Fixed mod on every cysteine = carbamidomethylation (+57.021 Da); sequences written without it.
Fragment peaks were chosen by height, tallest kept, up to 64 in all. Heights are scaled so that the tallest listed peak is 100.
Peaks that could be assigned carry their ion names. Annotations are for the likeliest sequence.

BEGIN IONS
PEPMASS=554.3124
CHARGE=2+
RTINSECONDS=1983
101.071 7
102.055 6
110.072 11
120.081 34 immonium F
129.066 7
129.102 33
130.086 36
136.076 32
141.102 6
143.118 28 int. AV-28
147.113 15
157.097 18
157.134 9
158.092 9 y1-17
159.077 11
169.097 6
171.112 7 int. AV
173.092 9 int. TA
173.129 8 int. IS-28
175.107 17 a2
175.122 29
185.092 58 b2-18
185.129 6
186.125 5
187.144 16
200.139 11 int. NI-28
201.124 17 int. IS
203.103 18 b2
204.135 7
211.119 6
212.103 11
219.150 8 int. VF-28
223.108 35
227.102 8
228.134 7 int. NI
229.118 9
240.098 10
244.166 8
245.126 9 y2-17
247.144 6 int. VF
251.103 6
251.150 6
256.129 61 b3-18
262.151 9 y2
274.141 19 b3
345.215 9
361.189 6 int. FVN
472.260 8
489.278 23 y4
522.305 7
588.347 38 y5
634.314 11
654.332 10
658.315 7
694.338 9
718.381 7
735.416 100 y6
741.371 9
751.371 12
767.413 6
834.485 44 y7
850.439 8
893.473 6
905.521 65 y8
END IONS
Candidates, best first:
1. TTAVFVNISR	secure, 99%
Mods: none; Chemical formula: C49H82N14O15; Error: +1.7 ppm; Matched intensity: 57%; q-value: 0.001; Taxon: Equus caballus; Residues the ladder does not order: N7-I8, S9-R10

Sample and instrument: The sample was sourced from Equus caballus. Sample conditions: material: embryo (conceptus). The digesting enzyme was trypsin. Recorded with HCD fragmentation (instrument: Q Exactive HF).